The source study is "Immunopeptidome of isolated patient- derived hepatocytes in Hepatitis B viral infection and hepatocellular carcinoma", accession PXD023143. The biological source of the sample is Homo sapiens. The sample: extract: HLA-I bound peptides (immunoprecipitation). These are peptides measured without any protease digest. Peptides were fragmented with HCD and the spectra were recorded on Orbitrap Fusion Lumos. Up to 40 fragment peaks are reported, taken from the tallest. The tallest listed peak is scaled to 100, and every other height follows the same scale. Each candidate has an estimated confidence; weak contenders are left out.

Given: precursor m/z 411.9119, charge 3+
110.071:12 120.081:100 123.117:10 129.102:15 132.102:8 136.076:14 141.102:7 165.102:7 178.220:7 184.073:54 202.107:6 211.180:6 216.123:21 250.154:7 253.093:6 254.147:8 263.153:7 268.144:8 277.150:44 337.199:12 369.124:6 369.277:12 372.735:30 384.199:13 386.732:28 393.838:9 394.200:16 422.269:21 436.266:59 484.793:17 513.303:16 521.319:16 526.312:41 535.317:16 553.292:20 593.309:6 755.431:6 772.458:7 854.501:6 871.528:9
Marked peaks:
- 165.102: y1
- 337.199: b5++
- 772.458: b6
- 386.732: b6++
- 871.528: b7
- 436.266: b7++
- 484.793: b8++
- 535.317: b9++
- 755.431: b6-NH3
- 854.501: b7-NH3
- 526.312: b9-H2O++
- 120.081: Imm-F
Peptide matches:
- RRFVNVVPTF-(amid) [0.99]
Mods: amidation on the C-terminus
Molecular formula: C58H92N18O12
Monoisotopic mass: 1232.7142 Da
Precursor mass error: -0.3 ppm
Explained intensity: 43%
Bonds covered: 5 of 9
From protein: Ubiquitin-like FUBI-ribosomal protein eS30 fusion protein (FAU, P62861)
Precursor neutral mass: 1232.714 Da
Order taken from the database: R1-N5